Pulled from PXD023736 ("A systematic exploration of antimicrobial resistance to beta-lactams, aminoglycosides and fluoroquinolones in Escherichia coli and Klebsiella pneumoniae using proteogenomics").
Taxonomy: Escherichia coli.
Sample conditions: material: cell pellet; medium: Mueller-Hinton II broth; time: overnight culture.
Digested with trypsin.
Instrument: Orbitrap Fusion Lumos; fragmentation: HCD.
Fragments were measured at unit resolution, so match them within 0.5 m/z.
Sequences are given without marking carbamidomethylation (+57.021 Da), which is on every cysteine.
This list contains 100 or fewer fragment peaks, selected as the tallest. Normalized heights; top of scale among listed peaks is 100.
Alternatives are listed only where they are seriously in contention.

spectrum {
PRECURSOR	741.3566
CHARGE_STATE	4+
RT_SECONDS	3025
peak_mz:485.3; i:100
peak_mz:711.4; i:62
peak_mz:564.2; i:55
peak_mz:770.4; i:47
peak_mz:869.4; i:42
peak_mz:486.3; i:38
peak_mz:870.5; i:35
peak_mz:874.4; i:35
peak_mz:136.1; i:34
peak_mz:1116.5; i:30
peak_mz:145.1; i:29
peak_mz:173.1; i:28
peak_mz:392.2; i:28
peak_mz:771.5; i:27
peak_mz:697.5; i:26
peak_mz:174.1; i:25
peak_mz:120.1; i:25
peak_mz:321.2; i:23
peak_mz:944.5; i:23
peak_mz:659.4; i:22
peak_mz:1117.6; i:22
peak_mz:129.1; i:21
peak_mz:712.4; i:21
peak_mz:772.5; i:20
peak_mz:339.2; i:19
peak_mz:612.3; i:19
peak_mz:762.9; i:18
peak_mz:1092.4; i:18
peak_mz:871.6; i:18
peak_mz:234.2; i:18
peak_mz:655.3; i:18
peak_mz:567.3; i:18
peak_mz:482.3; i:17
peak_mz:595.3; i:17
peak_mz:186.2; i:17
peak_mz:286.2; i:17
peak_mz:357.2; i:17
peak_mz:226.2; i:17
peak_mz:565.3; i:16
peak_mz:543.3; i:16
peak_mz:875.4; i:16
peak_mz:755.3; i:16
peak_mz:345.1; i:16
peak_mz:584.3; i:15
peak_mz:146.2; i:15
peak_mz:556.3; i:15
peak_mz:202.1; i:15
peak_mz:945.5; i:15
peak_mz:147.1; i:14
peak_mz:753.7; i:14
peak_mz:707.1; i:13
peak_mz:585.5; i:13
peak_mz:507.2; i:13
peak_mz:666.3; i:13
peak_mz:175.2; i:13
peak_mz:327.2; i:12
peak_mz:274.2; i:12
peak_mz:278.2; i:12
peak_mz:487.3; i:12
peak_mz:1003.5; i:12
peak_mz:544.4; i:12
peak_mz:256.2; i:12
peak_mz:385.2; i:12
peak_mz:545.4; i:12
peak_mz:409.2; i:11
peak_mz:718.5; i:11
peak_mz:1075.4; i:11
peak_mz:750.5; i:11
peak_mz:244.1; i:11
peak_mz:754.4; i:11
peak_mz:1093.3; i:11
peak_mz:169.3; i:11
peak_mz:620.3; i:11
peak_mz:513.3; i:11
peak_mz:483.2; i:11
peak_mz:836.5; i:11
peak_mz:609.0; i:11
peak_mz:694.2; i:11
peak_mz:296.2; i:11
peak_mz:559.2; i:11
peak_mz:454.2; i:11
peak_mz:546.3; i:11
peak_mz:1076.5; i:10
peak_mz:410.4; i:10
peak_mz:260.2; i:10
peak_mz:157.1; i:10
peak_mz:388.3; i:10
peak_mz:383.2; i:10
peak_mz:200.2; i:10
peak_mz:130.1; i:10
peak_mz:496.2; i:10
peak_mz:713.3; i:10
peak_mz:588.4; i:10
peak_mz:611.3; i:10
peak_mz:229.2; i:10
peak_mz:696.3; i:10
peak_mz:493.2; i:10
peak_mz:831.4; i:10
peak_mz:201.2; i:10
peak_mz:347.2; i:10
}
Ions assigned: 147.1 [y1+], 234.2 [y2+], 321.2 [y3+], 392.2 [y4+], 507.2 [y5+], 564.2 [y6+], 711.4 [y7+], 874.4 [y8+], 1092.4 [y9+], 173.1 [b2+], 345.1 [b4+], 1003.5 [b10+], 1116.5 [b11+], 762.9 [b15++], 836.5 [b16++], 129.1 [y1-H2O+], 1075.4 [y9-NH3+], 327.2 [b4-H2O+], 612.3 [b7-H2O+], 145.1 [a2+], 202.1 [a3+], 120.1 [imm(F)], 136.1 [imm(Y)], 565.3 [y6+ iso1], 712.4 [y7+ iso1], 1093.3 [y9+ iso1]
Proposed sequence: ATGDIATVHHLPPTLM[Oxidation]AQW[Dioxidation]YFGDASSK, 90%
PTMs: oxidation on M16 and dioxidation on W19 | Molecular formula: C132H196N34O42S | Backbone bonds with an ion: 15 of 26 | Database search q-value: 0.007 | Protein match: Outer membrane protein W (ompW, P0A915) | Protein's organism: Escherichia coli | Neutral mass: 2961.397 Da | Residues whose order the peaks leave open: A1-T2, G3-D4, I5-H10, P12-L15, A17-Q18